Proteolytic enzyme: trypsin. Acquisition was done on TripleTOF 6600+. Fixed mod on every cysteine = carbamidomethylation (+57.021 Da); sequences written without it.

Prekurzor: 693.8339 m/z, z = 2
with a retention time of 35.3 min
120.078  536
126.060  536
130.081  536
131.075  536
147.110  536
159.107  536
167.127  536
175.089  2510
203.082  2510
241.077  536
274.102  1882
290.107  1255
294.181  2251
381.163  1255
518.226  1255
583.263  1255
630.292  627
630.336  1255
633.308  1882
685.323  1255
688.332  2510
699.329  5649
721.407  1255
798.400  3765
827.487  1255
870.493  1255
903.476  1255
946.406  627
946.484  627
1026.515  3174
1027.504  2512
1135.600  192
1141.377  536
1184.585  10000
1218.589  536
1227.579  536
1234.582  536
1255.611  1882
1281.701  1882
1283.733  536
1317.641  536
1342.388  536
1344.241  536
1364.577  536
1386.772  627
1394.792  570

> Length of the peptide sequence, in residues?
12 residues.

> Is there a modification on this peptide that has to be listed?
None to report.

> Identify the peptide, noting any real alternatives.
1. MASADLVEEFFK (very strong)

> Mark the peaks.
y1+ 147.110
y2+ 294.181
y5+ 699.329
y6+ 798.400
y8+ 1026.515
y10+ 1184.585
y11+ 1255.611
b2+ 203.082
b7+ 688.332
b9+ 946.406
a2+ 175.089
precursor-NH3++ 685.323
int SAD 274.102
immonium F 120.078

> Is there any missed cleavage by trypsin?
No missed cleavages.

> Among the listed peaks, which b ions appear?
b2, b7 and b9.